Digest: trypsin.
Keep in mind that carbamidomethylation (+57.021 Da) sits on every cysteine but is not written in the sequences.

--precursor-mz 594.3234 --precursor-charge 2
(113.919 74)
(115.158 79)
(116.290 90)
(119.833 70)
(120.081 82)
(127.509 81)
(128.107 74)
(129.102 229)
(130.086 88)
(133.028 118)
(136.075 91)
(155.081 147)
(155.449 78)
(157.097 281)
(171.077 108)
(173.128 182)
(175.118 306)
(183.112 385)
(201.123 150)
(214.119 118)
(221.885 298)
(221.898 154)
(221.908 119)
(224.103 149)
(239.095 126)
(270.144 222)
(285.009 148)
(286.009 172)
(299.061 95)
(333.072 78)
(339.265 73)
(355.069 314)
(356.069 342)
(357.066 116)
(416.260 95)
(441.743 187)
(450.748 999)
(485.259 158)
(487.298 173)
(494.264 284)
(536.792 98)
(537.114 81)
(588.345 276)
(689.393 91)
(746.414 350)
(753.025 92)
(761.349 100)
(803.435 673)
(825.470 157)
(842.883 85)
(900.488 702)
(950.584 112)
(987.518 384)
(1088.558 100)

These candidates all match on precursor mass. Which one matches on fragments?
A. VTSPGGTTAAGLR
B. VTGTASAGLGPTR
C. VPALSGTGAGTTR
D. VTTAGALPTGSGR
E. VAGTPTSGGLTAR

Candidate A, VTSPGGTTAAGLR. Count the b and y ions that match: 13 for A, 5 for B, 2 for C, 5 for D and 2 for E.

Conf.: 99%
Annotated peaks: 450.75 y10++, 900.49 y10, 803.44 y9, 183.11 b2-H2O, 987.52 y11, 746.41 y8, 175.12 y1, 494.26 y11++, 588.35 y6, 270.14 b3-H2O, 441.74 y10-H2O++, 173.13 a2, 487.30 y5, 485.26 y11-H2O++, 201.12 b2, 155.08 int(PG), 1088.56 y12, 416.26 y4, 689.39 y7